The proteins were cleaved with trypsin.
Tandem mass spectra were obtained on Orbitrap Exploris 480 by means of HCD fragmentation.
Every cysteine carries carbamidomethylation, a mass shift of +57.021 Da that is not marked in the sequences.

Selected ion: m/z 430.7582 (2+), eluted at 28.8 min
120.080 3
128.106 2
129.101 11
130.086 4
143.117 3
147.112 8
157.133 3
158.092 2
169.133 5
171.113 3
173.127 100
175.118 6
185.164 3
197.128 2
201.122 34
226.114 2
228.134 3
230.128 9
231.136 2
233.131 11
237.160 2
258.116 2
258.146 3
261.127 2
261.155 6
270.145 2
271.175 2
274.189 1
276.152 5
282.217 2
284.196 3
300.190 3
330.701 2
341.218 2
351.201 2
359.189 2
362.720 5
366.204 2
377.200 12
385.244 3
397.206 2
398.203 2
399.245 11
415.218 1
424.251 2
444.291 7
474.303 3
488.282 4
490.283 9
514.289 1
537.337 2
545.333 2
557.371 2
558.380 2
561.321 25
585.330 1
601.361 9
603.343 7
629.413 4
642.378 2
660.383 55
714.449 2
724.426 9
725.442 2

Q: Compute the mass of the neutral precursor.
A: Evaluating 2 × (m/z − 1.00728) gives 859.502 Da.

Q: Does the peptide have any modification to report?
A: Modifications to report: none.

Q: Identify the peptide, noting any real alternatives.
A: SLVALTEK (confidence 99%)

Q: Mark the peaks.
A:
a2	173.13
y6	660.38
b2	201.12
y5	561.32
y3	377.20
y1-H2O	129.10
y4	490.28
y1	147.11
y2	276.15
y1-NH3	130.09
VA internal	171.11
y2-H2O	258.15
b3	300.19
VA-CO internal	143.12
LVA internal	284.20
VALT internal	385.24
y6(2+)	330.70
y6-H2O	642.38
y3-H2O	359.19
ALTE internal	415.22

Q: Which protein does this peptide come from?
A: MYND-type domain-containing protein (bra-1, Q20741), residues 55 to 62.

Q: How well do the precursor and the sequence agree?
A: Compared with the calculated m/z (430.7580), the error amounts to +0.4 ppm.

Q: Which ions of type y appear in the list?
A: y1, y2, y3, y4, y5 and y6.